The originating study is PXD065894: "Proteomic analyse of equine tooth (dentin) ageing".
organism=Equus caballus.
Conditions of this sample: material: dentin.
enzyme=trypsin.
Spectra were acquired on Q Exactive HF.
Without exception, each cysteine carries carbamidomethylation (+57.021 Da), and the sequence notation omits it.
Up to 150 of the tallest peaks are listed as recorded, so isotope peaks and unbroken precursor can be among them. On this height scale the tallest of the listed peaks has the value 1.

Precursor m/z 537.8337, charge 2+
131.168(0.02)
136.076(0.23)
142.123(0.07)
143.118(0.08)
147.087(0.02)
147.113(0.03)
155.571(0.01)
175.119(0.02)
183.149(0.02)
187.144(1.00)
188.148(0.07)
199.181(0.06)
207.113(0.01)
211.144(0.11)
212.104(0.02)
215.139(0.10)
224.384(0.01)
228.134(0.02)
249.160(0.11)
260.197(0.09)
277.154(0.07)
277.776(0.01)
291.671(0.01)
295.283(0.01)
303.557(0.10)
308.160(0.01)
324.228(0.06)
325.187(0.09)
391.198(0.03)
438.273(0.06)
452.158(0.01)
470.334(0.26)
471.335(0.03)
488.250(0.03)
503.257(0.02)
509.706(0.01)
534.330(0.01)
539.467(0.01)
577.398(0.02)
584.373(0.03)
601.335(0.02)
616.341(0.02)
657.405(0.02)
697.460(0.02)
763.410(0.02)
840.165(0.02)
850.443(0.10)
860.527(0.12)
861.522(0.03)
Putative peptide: TIYLNPLLK (99%)
Chemical formula: C52H87N11O13
Precursor error: +4.1 ppm
Share of listed intensity explained: 77%
Protein match: Cathepsin F (CTSF, A0A9L0THH0)
Position in protein: 220-228
Protein's organism: Equus caballus
Observed mass: 1073.653 Da
Order taken from the database: T1-I2, P6-L7
Marked peaks:
136.076,immonium Y
147.113,y1
183.149,int. PL-CO
187.144,a2
188.148,a2 isotope
211.144,int. PL
212.104,int. NP
215.139,b2
228.134,int. LN
249.160,int. IY-CO
260.197,y2
277.154,int. IY
324.228,int. PLL
325.187,int. LNP
391.198,int. YLN
438.273,int. LNPL
470.334,y4
471.335,y4 isotope
488.250,int. YLNP
584.373,y5
697.460,y6
860.527,y7